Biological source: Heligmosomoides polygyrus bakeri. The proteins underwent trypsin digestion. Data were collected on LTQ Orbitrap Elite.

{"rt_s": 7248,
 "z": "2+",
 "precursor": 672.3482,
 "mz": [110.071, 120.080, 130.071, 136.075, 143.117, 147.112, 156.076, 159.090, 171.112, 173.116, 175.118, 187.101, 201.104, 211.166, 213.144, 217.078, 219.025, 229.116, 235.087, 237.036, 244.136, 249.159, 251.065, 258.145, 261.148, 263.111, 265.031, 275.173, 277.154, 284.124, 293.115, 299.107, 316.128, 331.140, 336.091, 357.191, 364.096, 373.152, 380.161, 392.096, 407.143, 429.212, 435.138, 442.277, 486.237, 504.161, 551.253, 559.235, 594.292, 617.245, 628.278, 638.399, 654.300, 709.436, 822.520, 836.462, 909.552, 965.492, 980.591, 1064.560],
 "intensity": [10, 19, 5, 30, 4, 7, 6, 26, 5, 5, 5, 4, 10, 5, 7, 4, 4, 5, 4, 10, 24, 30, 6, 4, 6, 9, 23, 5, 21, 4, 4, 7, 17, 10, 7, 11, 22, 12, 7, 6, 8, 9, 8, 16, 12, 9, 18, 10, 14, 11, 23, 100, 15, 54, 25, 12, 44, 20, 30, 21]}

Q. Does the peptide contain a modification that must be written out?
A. Yes, it has deamidation on N1 and methylthio (MMTS) blocking on C2.

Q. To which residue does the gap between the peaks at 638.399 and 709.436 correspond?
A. For a gap of 71.037, the match is alanine (A), with residue mass 71.037.

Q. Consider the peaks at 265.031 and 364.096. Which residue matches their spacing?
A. With a residue mass of 99.068, valine (V) matches the gap of 99.065.

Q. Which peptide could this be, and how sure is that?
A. N[+0.9840]C[+45.9877]VASLAPVPLGR
Conf.: highly likely, 90%
Alternatives: -

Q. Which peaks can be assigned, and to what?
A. int VA-CO = 143.117; int VA = 171.112; y1 = 175.118; a2 = 237.036; int VAS = 258.145; b2 = 265.031; b3 = 364.096; a4 = 407.143; b4 = 435.138; y4 = 442.277; b5-H2O = 504.161; b6-H2O = 617.245; y6 = 638.399; y7 = 709.436; y8 = 822.520; y9 = 909.552; y10 = 980.591

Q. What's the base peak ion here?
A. The ion y6 accounts for m/z 638.399: the last 6 residues (PVPLGR), charge 1+.

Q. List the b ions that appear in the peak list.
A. b2, b3 and b4.